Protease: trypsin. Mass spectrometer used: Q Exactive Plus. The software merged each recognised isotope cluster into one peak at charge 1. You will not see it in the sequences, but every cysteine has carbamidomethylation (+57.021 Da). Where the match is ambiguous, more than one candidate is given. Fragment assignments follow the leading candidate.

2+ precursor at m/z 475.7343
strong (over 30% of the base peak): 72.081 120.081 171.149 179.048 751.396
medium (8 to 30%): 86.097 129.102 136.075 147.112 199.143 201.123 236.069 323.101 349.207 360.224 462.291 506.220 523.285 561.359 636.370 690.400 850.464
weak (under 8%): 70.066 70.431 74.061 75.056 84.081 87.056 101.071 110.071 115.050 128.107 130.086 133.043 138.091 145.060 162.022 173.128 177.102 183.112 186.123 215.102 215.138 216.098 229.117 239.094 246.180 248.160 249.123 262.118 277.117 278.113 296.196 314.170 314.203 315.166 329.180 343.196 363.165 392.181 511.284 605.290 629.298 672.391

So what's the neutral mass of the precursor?
With 1.00728 as the proton mass, (m/z − 1.00728) × 2 = 949.454 Da.

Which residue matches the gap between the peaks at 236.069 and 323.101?
That is a gap of 87.032, so it matches serine (S) (residue mass 87.032).

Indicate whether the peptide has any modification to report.
No reportable modification.

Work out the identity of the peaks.
y1 +C 179.048, y2 +G 236.069, y3 +S 323.101, b2 +VT 201.123, b2-H2O 183.112, b3-H2O 296.196, b5-H2O 511.284, a2 173.128, int(SQV) 315.166, int(ISQ) 329.180, immonium V 72.081, immonium T 74.061, immonium L/I 86.097, immonium Q 101.071, immonium C(cam) 133.043

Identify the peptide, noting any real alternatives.
VTISQVSGC
Reliability: 0.99